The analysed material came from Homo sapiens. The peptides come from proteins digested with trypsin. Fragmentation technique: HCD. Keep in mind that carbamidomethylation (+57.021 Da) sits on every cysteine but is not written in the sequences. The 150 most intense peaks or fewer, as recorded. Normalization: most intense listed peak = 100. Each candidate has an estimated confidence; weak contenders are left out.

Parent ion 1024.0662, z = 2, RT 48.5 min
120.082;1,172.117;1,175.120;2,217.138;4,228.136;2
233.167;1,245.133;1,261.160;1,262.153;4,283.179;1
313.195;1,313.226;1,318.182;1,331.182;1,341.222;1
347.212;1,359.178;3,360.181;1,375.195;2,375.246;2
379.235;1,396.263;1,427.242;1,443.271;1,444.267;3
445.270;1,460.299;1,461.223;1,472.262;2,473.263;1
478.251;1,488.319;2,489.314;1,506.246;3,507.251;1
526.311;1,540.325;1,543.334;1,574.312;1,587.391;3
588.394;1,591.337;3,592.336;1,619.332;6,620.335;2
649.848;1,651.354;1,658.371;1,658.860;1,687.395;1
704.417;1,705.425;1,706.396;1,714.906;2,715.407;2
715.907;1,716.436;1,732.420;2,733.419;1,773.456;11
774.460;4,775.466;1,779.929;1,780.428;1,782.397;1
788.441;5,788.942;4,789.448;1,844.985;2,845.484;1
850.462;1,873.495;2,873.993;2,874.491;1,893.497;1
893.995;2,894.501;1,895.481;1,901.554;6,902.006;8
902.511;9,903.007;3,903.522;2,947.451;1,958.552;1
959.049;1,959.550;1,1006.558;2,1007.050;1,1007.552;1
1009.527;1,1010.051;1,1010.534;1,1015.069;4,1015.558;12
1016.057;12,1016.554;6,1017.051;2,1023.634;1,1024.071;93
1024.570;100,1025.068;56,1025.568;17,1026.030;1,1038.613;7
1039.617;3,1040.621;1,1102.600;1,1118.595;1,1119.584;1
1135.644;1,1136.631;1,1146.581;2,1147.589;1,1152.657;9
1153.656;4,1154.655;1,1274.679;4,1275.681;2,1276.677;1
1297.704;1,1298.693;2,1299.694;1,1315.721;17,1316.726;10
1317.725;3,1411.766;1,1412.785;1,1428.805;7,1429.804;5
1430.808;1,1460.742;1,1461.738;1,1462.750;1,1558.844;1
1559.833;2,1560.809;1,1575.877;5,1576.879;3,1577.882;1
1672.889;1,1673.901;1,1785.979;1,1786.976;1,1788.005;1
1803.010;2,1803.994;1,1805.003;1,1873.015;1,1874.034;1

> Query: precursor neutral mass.
Result 2046.118 Da; calc: (m/z − 1.00728) × 2.

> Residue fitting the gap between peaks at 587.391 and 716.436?
The peaks are 129.045 apart, matching glutamate (E) with residue mass 129.043.

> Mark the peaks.
y1 +R 175.120, y2 +S 262.153, y4 +LI 488.319, y5 +V 587.391, y6 +E 716.436, y7 +G 773.456, y8 +K 901.554, y9 +H 1038.613, y10 +N 1152.657, y11 +Y 1315.721, y11^2 658.371, y12 +I 1428.805, y12^2 714.906, y13 +F 1575.877, y13^2 788.441, y14^2 +L 844.985, y15^2 +G 873.495, y16 +G 1803.010, y16^2 902.006, y17^2 +I 958.552, b2 +MI 245.133, b4 +GG 359.178, b5 +L 472.262, b6 +F 619.332, b7 +I 732.420, b8 +Y 895.481, b9 +N 1009.527, b10 +H 1146.581, b11 +K 1274.679, b13 +GE 1460.742, b15 +VL 1672.889, b16 +I 1785.979, b16^2 893.497, b17 +S 1873.015, y11-18 1297.704, y11-17 1298.693, y11-17^2 649.848, y12-17^2 706.396, y13-17 1558.844, y13-17^2 779.929, a2 217.138, a4 331.182, a5 444.267, a6 591.337, a7 704.417, a10 1118.595, precursor-18^2 1015.069, precursor-17^2 1015.558, precursor^2 1024.071, int. IGG 228.136, int. LF-28 233.167, int. LF 261.160, int. GLF 318.182, int. IGGL 341.222, imm F 120.082, b4 13C 360.181, a5 13C 445.270, b5 13C 473.263, y5 13C 588.394, a6 13C 592.336, b6 13C 620.335, a7 13C 705.425, y12^2 13C 715.407, y12^2 13C2 715.907, b7 13C 733.419, y7 13C 774.460, y7 13C2 775.466, y13-17^2 13C 780.428, y13^2 13C 788.942, y13^2 13C2 789.448, y14^2 13C 845.484, y15^2 13C 873.993, y15^2 13C2 874.491, b16^2 13C 893.995, b16^2 13C2 894.501, y16^2 13C 902.511, y16^2 13C2 903.007, y17^2 13C 959.049, y17^2 13C2 959.550, b9 13C 1010.534, precursor-17^2 13C 1016.057, precursor-17^2 13C2 1016.554, precursor-17^2 13C3 1017.051, precursor^2 13C 1024.570, precursor^2 13C2 1025.068, precursor^2 13C3 1025.568, y9 13C 1039.617, y9 13C2 1040.621, b10 13C 1147.589, y10 13C 1153.656, y10 13C2 1154.655, b11 13C 1275.681, b11 13C2 1276.677, y11-17 13C 1299.694, y11 13C 1316.726, y11 13C2 1317.725, y12 13C 1429.804, y12 13C2 1430.808, b13 13C 1461.738, b13 13C2 1462.750, y13 13C 1576.879, y13 13C2 1577.882, b15 13C 1673.901, b16 13C 1786.976, b17 13C 1874.034

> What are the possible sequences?
MIGGLFIYNHKGEVLISR - very strong

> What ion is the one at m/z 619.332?
You are looking at b6 at m/z 619.332, which corresponds to the first 6 residues (MIGGLF), charge 1+.

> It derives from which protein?
AP-2 complex subunit mu (AP2M1, Q96CW1), residues 1 to 18.